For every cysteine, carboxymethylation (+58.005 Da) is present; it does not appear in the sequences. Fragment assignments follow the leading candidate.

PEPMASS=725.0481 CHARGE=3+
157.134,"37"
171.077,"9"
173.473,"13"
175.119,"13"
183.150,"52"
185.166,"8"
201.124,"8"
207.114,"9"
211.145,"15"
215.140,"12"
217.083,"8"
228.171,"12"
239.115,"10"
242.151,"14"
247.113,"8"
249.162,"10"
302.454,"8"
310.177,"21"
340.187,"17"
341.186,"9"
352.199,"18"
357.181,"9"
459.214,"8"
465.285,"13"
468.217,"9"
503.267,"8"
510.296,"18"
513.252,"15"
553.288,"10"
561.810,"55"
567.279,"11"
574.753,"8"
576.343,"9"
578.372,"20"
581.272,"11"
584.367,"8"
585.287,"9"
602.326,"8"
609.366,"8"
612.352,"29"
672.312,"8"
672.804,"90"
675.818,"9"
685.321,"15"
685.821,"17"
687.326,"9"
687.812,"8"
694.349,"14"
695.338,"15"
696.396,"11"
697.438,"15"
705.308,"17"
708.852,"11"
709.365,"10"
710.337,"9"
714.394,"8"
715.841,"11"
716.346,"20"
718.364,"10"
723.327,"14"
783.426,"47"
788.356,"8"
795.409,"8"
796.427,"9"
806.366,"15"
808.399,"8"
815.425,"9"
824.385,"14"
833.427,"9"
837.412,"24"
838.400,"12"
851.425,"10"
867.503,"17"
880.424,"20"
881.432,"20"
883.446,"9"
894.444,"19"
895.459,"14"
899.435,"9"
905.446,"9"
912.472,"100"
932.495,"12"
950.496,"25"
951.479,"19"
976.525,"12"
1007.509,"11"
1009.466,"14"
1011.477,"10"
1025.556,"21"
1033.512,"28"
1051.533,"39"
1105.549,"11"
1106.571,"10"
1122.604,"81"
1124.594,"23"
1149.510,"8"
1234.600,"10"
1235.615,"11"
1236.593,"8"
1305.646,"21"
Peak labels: y2 (310.177), y4 (510.296), y5 (609.366), y6 (696.396), y7 (783.426), y8 (912.472), y9 (1025.556), y10 (1122.604), y10(2+) (561.810), b2 (228.171), b7 (837.412), b8 (950.496), b9 (1051.533), b17(2+) (932.495), y6-NH3(2+) (340.187), y8-H2O (894.444), y8-NH3 (895.459), y10-NH3(2+) (553.288), b2-NH3 (211.145), b9-H2O (1033.512), int. TDEL (459.214)
Sequences that fit:
- VKTYTDELTPIESSVTVYK: firm, 99%
Modifications: none | Monoisotopic mass: 2172.1202 Da | Matched intensity: 35% | Cleavages seen: 11 of 18 | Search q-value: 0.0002 | Precursor neutral mass: 2172.122 Da

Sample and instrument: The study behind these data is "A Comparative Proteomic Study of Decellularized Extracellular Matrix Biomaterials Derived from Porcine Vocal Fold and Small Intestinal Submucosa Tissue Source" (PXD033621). Organism: Sus scrofa. Experimental condition: material: vocal fold; treatment: decellularized. The peptides result from digestion with trypsin. Acquisition instrument: Orbitrap Fusion.